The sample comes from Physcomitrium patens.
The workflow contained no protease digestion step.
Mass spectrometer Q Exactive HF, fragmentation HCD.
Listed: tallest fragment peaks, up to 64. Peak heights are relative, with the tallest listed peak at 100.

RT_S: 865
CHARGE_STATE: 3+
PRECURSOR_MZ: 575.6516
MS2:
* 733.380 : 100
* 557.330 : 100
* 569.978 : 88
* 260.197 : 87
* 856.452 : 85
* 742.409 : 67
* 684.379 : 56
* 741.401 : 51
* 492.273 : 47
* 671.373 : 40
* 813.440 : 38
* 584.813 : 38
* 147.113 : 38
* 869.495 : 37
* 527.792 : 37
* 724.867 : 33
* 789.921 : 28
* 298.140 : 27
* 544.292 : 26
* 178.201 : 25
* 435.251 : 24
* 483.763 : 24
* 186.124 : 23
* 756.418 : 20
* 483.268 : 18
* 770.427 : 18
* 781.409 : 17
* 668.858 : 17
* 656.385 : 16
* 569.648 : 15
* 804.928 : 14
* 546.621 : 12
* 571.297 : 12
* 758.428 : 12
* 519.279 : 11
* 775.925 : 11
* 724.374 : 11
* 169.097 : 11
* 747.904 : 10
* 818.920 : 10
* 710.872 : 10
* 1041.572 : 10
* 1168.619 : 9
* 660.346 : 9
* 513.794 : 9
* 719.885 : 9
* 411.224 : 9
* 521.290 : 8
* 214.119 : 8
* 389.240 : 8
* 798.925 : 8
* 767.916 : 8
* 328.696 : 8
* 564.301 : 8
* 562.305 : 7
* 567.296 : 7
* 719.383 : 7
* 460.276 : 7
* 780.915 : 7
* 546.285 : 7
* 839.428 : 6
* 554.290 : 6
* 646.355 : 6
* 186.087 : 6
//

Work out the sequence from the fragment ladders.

The 3+ precursor ion, m/z 575.6516, has neutral mass 1723.933 Da.

Here is the y series, read from the C-terminus and starting from water plus a proton (19.018):
y1 147.113: +128.095 = K
y2 260.197: +113.084 = L/I
y3 389.240: +129.043 = E
y4 460.276: +71.036 = A
y5 557.330: +97.054 = P
y6 671.373: +114.043 = N
y7 742.409: +71.036 = A
y8 856.452: +114.043 = N
y10 1041.572: +185.120 = perhaps G + K (order unknown)
From the last y ion up to MH+: 683.37 = an unassigned stretch

In the b series, reading runs from the N-terminus and begins at a proton (1.007):
b2 214.119: +213.112 = perhaps G + R, or N + V (order unknown)
b? 571.297: +357.178 = an unassigned stretch
b? 684.379: +113.082 = L/I
b? 741.401: +57.022 = G
b? 869.495: +128.094 = K
b? 1168.619: +299.124 = an unassigned stretch

These steps get as far as <213.112><357.178>LGKNANPAELK, leaving the gaps open. Mass does not tell L from I, so L stands for either.

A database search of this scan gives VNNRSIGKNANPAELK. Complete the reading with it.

The gap of 213.112 is VN, calculated 213.111.
The gap of 357.178 is NRS, calculated 357.176.
The peptide's calculated mass is 1723.933 Da.

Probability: 0.99
Interpreted peaks:
147.11	y1+
169.10	int. PA
186.09	int. NA
186.12	a2+
214.12	b2+
260.20	y2+
298.14	int. PAE
389.24	y3+
411.22	int. PAEL
435.25	b8++
460.28	y4+
483.27	b9-H2O++
483.76	b9-NH3++
492.27	b9++
519.28	b10-NH3++
521.29	y10++
527.79	b10++
557.33	y5+
569.65	parent-H2O+++
569.98	parent-NH3+++
571.30	b5+
584.81	b11++
656.39	a6+
660.35	b13-NH3++
668.86	b13++
671.37	y6+
684.38	b6+
724.37	b7-NH3+
724.87	b14-NH3++
733.38	b14++
741.40	b7+
742.41	y7+
747.90	y14-NH3++
756.42	y14++
780.92	b15-H2O++
781.41	b15-NH3++
789.92	b15++
804.93	y15-NH3++
813.44	y15++
839.43	y8-NH3+
856.45	y8+
869.50	b8+
1041.57	y10+
1168.62	b11+